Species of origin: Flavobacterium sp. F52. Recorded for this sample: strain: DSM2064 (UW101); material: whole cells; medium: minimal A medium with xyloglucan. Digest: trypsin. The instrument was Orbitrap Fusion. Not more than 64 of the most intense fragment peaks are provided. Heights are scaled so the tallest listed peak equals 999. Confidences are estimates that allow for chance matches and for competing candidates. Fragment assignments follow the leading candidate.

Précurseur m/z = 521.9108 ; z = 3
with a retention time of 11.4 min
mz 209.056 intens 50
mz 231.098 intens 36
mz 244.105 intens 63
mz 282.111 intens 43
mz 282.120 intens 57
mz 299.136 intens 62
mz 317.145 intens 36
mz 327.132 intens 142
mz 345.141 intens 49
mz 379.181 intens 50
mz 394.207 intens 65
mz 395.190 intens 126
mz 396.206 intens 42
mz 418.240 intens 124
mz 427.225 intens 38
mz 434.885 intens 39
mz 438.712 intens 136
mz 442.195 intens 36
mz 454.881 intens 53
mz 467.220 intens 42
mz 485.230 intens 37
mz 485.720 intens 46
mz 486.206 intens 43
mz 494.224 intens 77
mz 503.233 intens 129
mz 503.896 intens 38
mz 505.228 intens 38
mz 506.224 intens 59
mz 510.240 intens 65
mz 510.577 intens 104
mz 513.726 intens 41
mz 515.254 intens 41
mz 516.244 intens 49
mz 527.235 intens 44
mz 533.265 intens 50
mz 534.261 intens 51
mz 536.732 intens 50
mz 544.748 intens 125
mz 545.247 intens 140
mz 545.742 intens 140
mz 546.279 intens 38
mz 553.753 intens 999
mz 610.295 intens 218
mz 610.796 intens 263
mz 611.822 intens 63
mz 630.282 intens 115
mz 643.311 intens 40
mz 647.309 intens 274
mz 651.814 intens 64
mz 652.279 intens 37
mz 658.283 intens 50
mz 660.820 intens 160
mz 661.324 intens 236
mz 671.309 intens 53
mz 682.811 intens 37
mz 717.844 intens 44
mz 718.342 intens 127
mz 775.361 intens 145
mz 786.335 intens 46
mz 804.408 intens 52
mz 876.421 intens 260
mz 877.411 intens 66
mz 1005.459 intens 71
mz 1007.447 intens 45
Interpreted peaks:
ion	m/z
y3 +DRK	418.240
y4 +D	533.265
y5 +N	647.309
y6 +Q	775.361
y7 +T	876.421
y7 2+	438.712
y8 +E	1005.459
y8 2+	503.233
y9 2+ +T	553.753
y10 2+ +L	610.295
y11 2+ +T	660.820
y12 2+ +N	717.844
b3 +ENT	345.141
y4-H2O	515.254
y5-NH3	630.282
y6-H2O 2+	379.181
y8-H2O 2+	494.224
y9-H2O 2+	544.748
y9-NH3 2+	545.247
y11-H2O 2+	651.814
b3-H2O	327.132
a3	317.145
precursor-NH3 3+	516.244
internal-TE	231.098
y10 2+ 13C	610.796
y11 2+ 13C	661.324
Leading candidate: ENTLTETQNDDRK
Confidence in the match: very high
Mods: none; Molecular formula: C61H102N20O28; Calculated monoisotopic mass: 1562.7172 Da; Explained intensity: 65%; Bonds covered: 10 of 12; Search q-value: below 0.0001; Neutral mass: 1562.711 Da; Order not fixed by the main ion series: D11-K13